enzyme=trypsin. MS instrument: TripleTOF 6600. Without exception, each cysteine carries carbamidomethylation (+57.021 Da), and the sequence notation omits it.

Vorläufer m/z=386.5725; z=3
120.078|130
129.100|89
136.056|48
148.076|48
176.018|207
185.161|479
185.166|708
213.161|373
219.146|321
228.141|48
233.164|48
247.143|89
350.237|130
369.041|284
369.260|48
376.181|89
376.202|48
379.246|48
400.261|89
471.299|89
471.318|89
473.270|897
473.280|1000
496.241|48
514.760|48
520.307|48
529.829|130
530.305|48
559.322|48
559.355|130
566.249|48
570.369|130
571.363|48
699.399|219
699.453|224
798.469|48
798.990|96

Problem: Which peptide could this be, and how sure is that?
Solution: VIFVEVAKPR
Certainty: 0.99
Competing matches: -

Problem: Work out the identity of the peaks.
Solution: imm. F at 120.08 | a2 at 185.17 | b2 at 213.16 | int FV-CO at 219.15 | int FV at 247.14 | int FVE at 376.18 | y3 at 400.26 | y4 at 471.30 | y8^2 at 473.28 | y9^2 at 529.83 | y5 at 570.37 | y5 iso1 at 571.36 | y6 at 699.40 | y7 at 798.47

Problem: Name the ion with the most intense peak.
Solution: m/z 473.280 represents y8^2, namely the last 8 residues (FVEVAKPR), charge 2+.

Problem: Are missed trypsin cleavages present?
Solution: Zero missed sites.

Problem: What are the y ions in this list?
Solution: y3, y4, y5, y6, y7, y8 and y9.